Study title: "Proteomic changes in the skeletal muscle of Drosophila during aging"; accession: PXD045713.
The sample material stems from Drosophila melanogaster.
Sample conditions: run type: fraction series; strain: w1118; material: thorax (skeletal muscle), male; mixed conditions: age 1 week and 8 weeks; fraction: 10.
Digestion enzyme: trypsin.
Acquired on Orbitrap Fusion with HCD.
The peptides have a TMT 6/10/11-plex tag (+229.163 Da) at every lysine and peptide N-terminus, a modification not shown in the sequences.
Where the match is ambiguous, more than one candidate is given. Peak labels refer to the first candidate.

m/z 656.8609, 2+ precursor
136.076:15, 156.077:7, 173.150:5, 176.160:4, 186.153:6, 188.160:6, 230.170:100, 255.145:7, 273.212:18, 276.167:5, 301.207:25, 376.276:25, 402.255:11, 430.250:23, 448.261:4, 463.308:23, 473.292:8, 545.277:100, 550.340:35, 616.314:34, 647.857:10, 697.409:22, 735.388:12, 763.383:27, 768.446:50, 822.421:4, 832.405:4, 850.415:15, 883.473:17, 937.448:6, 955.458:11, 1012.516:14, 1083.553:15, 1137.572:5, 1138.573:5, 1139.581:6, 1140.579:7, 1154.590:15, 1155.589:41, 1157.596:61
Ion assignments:
  376.276 y1
  463.308 y2
  550.340 y3
  697.409 y4
  768.446 y5
  883.473 y6
  1012.516 y7
  301.207 b1
  430.250 b2
  545.277 b3
  616.314 b4
  763.383 b5
  850.415 b6
  937.448 b7
  832.405 b6-18
  273.212 a1
  402.255 a2
  735.388 a5
  822.421 a6
  647.857 prec-18(2+)
  230.170 cleaved tag
Peptide call: AEDAFSSK (prob. 99%)
Elemental formula: C52[13C]8H95N11[15N]2O19
Calculated monoisotopic mass: 1311.7076 Da
Precursor mass error: -0.3 ppm
From protein: Protein clueless (clu, A1ZAB5)
Position in protein: 425-432
Measured neutral mass: 1311.707 Da